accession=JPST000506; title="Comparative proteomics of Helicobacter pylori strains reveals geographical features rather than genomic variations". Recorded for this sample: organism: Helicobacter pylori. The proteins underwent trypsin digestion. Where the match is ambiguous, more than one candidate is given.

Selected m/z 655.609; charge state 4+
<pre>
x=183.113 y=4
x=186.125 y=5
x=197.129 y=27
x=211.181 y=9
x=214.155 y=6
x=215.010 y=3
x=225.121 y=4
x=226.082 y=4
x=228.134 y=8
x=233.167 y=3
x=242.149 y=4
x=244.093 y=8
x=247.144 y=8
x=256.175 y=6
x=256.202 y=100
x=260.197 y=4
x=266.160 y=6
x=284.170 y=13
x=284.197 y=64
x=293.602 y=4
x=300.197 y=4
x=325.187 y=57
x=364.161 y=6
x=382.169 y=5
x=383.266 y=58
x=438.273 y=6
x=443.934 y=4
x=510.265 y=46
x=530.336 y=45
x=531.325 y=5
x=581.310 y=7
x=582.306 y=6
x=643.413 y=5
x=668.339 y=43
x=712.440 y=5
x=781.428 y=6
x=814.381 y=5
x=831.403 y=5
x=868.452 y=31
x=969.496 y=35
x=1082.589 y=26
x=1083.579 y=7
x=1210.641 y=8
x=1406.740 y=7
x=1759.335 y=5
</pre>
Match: (+57.02)-LIVFLNENNVPVQLTSISAPEHK (favoured)
Peak annotations: 284.170: y2, 510.265: y4, 581.310: y5, 668.339: y6, 781.428: y7, 868.452: y8, 969.496: y9, 1082.589: y10, 1210.641: y11, 1406.740: y13, 284.197: b2, 383.266: b3, 530.336: b4, 643.413: b5, 266.160: y2-H2O, 256.202: a2, 197.129: int. VP, 214.155: int. QL-CO, 226.082: int. NE-H2O, 228.134: int. LN, 242.149: int. QL, 244.093: int. NE, 247.144: int. VF, 325.187: int. PVQ, 364.161: int. PEH, 438.273: int. PVQL